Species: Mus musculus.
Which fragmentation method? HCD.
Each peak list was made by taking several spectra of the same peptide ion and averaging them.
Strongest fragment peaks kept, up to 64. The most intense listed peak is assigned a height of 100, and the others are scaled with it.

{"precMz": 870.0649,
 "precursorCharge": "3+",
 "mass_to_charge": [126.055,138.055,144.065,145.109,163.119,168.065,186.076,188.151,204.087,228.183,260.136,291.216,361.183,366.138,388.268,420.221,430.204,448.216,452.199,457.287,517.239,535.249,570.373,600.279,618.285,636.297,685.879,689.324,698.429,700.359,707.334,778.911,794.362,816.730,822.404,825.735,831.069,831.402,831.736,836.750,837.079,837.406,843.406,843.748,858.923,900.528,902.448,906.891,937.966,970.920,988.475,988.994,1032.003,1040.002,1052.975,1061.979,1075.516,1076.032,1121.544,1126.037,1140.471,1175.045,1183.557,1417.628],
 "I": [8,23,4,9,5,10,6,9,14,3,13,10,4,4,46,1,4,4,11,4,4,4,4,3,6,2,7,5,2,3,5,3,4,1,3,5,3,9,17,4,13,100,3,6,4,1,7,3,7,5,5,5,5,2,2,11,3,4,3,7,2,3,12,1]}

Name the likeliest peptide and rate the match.
1. [iTRAQ4plex]-DTSSTASC[Carbamidomethyl]GEGTTRQEQLS[Phospho]PK[iTRAQ4plex] (99%)

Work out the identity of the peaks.
ion	m/z
tag ion	145.109
b1	260.136
y1	291.216
b2	361.183
y2	388.268
a3	420.221
b3-H2O	430.204
b3	448.216
y3-H3PO4	457.287
b4-H2O	517.239
b4	535.249
y4-H3PO4	570.373
b5-H2O	618.285
b5	636.297
y11-H3PO4++	685.879
b6-H2O	689.324
y5-H3PO4	698.429
b6	707.334
y13-H3PO4++	778.911
b7	794.362
p-H3PO4+++	837.406
y14-H3PO4++	858.923
y15-H3PO4++	902.448
b16++	906.891
y16-H3PO4++	937.966
b17++	970.920
y18-H3PO4++	1032.003
b19-H3PO4++	1061.979
y19-H3PO4++	1075.516
y19-H3PO4++ iso1	1076.032
y20-H3PO4++	1126.037
b10	1140.471